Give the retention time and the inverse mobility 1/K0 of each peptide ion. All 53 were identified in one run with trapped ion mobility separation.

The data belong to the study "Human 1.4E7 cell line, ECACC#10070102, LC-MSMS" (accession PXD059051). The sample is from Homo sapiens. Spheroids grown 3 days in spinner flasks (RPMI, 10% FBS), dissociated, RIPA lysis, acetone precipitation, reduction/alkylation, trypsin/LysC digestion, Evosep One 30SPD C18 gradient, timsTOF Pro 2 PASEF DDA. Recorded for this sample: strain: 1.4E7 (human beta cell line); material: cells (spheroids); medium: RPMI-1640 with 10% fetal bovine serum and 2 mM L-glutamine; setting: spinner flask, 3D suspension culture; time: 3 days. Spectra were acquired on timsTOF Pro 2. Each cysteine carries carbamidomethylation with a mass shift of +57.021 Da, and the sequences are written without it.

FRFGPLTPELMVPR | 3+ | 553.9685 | 38.4 min | 0.839
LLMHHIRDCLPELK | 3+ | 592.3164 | 23.3 min | 0.851
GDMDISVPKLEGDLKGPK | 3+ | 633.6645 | 30.2 min | 0.900
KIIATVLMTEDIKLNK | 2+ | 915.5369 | 31.5 min | 1.185
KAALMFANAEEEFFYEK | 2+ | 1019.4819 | 36.3 min | 1.190
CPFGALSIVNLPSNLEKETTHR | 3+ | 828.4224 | 37.5 min | 1.043
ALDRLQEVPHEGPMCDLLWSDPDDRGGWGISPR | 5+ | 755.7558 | 36.3 min | 0.979
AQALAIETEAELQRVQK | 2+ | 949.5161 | 29.1 min | 1.207
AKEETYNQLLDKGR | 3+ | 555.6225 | 15.2 min | 0.815
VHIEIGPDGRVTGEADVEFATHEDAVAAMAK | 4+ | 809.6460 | 31.9 min | 1.018
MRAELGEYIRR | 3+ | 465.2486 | 17.8 min | 0.764
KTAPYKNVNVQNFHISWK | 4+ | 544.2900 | 26.4 min | 0.830
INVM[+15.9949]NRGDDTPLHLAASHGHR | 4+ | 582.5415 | 17.6 min | 0.842
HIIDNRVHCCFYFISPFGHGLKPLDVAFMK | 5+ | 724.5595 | 38.1 min | 0.963
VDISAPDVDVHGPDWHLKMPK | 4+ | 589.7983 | 30.8 min | 0.848
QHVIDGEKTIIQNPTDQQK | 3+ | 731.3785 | 15.1 min | 0.948
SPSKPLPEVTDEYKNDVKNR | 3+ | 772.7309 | 15.5 min | 0.983
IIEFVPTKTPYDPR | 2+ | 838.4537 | 29.1 min | 1.087
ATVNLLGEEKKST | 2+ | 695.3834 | 16.3 min | 0.994
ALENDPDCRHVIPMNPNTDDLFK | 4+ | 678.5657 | 30.4 min | 0.979
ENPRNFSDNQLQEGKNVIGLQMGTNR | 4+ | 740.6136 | 27.6 min | 0.930
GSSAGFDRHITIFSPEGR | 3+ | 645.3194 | 25.5 min | 0.894
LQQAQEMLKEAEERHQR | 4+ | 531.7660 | 19.8 min | 0.771
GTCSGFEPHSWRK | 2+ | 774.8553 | 12.2 min | 0.986
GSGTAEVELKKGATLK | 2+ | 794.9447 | 12.1 min | 1.083
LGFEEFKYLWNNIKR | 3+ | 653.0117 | 40.0 min | 0.868
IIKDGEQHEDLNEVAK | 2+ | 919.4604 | 11.0 min | 1.089
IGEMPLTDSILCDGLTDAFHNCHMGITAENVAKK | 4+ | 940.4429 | 39.6 min | 1.093
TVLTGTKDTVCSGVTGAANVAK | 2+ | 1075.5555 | 19.6 min | 1.234
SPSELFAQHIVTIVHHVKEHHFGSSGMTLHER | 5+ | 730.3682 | 33.2 min | 0.935
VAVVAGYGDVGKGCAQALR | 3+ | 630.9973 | 21.5 min | 0.921
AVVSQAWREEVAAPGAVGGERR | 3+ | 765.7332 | 22.3 min | 1.033
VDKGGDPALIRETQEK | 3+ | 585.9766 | 11.8 min | 0.890
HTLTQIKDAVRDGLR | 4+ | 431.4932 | 20.5 min | 0.755
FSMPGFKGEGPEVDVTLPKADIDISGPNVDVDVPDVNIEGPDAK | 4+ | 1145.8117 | 40.0 min | 0.966
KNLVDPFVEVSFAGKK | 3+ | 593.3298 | 31.4 min | 0.867
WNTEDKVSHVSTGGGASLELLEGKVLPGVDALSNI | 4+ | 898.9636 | 41.5 min | 1.112
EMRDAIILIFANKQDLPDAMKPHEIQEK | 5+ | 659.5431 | 37.0 min | 0.899
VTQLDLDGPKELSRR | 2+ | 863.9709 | 19.5 min | 1.077
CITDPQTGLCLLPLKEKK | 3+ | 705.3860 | 30.7 min | 0.888
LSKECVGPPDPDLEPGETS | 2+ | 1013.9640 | 22.0 min | 1.157
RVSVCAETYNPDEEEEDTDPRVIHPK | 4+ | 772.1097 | 18.0 min | 0.917
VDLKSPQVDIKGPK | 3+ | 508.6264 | 17.6 min | 0.791
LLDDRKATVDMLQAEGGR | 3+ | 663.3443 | 23.2 min | 0.860
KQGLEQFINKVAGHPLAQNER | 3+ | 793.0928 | 29.2 min | 1.007
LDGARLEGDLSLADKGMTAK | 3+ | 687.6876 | 27.9 min | 0.979
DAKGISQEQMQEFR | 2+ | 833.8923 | 19.1 min | 1.016
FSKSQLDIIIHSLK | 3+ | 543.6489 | 35.4 min | 0.842
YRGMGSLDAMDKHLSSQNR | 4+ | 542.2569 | 17.6 min | 0.801
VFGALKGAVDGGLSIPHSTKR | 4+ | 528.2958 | 25.7 min | 0.820
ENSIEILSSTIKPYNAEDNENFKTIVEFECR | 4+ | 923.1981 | 38.9 min | 1.044
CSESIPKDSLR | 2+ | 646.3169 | 11.3 min | 0.959
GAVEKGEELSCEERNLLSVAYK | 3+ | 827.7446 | 31.4 min | 1.040